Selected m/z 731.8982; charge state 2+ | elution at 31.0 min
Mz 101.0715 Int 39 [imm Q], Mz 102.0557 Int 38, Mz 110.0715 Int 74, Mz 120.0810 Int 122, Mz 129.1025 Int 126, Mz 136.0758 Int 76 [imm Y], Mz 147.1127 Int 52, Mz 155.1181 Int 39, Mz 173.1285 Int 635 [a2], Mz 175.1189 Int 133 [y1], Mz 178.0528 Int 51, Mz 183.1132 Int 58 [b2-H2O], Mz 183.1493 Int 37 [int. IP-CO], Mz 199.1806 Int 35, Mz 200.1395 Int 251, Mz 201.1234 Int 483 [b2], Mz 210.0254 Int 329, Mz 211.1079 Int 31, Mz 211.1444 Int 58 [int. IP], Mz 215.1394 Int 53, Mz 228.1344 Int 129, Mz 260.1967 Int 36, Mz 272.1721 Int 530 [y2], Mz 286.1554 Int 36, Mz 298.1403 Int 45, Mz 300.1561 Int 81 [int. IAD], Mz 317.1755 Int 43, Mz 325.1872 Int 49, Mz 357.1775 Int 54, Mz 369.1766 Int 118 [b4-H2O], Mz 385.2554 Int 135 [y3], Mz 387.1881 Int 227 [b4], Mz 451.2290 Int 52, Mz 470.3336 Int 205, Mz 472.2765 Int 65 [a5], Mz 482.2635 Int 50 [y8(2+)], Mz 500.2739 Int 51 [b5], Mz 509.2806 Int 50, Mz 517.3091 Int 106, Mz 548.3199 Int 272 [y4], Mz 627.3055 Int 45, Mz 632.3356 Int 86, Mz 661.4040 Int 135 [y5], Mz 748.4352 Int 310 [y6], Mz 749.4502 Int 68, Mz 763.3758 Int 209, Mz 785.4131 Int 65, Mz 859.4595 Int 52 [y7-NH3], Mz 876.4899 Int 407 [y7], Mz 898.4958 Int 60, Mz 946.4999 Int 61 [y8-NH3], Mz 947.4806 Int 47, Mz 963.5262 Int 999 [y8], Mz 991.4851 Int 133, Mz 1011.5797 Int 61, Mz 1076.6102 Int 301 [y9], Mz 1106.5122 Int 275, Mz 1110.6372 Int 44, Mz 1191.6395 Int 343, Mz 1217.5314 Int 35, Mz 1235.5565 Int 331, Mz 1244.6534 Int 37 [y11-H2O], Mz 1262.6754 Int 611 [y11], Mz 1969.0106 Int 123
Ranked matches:
#1 SIADLSQSIYIPR | 99%
PTMs: none; Elemental formula: C65H107N17O21; Monoisotopic mass: 1461.7827 Da; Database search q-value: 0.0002; Protein: H(+)-transporting two-sector ATPase (ACA1_171100, L8HH66); Protein positions: 75-87; Species: Acanthamoeba castellanii; Residues whose order the peaks leave open: S1-I2, A3-D4

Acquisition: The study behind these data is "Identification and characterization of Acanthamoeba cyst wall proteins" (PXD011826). Species: Acanthamoeba castellanii str. Neff. Proteomic identification of cyst wall proteins of Acanthamoeba castellanii from purified mature cyst walls. Biological replicates were digested in solution or in gel with trypsin or chymotrypsin and analysed by LC-MS/MS to identify lectin families. Conditions of this sample: strain: Neff; material: purified mature cyst walls. The digestion used trypsin.